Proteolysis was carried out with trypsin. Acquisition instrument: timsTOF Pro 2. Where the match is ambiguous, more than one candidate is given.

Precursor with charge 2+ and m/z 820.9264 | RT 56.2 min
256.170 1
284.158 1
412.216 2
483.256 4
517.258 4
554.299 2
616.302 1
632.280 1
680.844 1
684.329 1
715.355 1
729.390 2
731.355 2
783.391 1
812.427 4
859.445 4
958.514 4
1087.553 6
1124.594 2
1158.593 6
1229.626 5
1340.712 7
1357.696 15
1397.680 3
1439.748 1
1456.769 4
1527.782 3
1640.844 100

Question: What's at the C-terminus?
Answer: It is lysine (K).

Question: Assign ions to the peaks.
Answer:
  517.258 y5
  632.280 y6 +D
  731.355 y7 +V
  859.445 y8 +K
  958.514 y9 +V
  1087.553 y10 +E
  1158.593 y11 +A
  1229.626 y12 +A
  1357.696 y13 +Q
  1456.769 y14 +V
  1527.782 y15 +A
  284.158 b3 +[Acetyl]-AAV
  412.216 b4 +Q
  483.256 b5 +A
  1124.594 b11
  1397.680 b14 +GSE
  1640.844 prec

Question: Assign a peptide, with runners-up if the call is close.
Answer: [Acetyl]-AAVQAAEVKVDGSEPK
Match probability: 99%

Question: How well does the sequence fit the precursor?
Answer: The calculated m/z is 820.9281, so the error is -2.1 ppm.

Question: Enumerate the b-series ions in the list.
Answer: b3, b4, b5, b11 and b14.

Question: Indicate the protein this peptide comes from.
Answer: Lysine--tRNA ligase (KARS1, Q15046), residues 2 to 17.